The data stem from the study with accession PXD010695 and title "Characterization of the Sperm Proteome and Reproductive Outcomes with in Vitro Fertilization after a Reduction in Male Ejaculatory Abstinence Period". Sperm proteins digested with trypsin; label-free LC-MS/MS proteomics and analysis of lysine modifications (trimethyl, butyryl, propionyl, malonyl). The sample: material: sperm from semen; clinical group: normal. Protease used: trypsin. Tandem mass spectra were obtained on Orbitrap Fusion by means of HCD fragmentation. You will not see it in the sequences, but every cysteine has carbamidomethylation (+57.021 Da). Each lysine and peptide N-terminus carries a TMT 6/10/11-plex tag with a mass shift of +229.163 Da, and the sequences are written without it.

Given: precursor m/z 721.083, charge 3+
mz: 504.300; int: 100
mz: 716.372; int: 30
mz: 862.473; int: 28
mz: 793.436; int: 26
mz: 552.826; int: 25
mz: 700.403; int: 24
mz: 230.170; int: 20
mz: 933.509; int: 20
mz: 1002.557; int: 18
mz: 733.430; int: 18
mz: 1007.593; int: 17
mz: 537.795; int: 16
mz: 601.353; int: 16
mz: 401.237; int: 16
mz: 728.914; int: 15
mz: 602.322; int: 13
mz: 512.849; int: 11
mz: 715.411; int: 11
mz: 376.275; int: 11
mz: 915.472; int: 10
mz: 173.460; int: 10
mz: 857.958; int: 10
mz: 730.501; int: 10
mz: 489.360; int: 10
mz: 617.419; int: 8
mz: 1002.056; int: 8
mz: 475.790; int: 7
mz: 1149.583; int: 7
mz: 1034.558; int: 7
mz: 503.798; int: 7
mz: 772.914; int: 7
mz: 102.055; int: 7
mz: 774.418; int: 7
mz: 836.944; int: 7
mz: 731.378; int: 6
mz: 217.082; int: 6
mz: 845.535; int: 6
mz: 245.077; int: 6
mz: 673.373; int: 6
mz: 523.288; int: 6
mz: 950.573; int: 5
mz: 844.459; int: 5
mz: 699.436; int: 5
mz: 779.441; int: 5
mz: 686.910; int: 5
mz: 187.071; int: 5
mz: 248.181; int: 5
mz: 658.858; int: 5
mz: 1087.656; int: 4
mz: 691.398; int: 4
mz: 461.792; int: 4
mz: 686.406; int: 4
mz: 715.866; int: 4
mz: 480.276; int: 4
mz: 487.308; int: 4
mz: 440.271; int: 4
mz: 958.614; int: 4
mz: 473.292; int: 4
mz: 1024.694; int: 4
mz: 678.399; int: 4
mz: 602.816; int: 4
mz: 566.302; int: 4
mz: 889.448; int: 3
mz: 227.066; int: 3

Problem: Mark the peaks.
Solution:
mz,ion
102.055,immonium E
230.170,tag ion
376.275,y1
489.360,y2
537.795,b5++
601.353,int KEN
602.322,b6++
617.419,y3
658.858,b7++
715.411,precursor-NH3+++
716.372,b8++
730.501,y4
772.914,b9++
836.944,b10++
845.535,y5
958.614,y6
1087.656,y7

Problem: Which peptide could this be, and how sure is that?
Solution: EKENDELDIQLK
Reliability: confident

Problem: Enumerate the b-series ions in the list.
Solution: b5, b6, b7, b8, b9 and b10.

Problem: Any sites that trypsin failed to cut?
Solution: It contains 1, located after K2.

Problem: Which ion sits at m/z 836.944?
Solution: The peak at m/z 836.944 belongs to b10++, i.e. the first 10 residues (EKENDELDIQ), charge 2+.